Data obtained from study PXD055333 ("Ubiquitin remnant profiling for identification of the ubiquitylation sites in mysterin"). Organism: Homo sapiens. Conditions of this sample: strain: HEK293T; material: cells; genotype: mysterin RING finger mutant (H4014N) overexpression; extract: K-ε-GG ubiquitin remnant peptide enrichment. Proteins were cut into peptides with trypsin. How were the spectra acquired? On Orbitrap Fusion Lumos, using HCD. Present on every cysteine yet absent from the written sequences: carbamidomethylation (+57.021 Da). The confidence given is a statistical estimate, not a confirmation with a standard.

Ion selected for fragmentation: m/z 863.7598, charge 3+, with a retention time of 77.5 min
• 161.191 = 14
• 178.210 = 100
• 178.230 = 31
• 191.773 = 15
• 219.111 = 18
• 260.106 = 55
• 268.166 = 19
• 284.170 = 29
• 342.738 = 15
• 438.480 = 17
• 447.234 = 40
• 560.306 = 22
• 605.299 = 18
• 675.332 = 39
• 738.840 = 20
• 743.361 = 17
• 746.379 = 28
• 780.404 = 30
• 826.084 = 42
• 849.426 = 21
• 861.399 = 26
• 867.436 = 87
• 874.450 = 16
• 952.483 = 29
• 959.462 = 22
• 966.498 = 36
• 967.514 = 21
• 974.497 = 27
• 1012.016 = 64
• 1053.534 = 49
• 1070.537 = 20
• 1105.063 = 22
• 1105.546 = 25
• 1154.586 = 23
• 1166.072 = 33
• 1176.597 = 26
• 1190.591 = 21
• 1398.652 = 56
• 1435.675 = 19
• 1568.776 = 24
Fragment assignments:
mz,ion
284.170,y2 +HK
447.234,y3 +Y
780.404,y6 +GYI
867.436,y7 +S
966.498,y8 +V
1053.534,y9 +S
1154.586,y10 +T
1398.652,y12 +DE
1568.776,y14 +AV
260.106,b2 +MQ
874.450,b7
1435.675,b12
849.426,y7-H2O
Match: MQSALK(gg)TFAVDETSVSGYIYHK
Conf.: very high, 99%
Modifications: a diglycine remnant of ubiquitin on K6 | Calculated mass: 2588.2581 Da | Intensity explained: 39% | Species: Homo sapiens | Precursor neutral mass: 2588.258 Da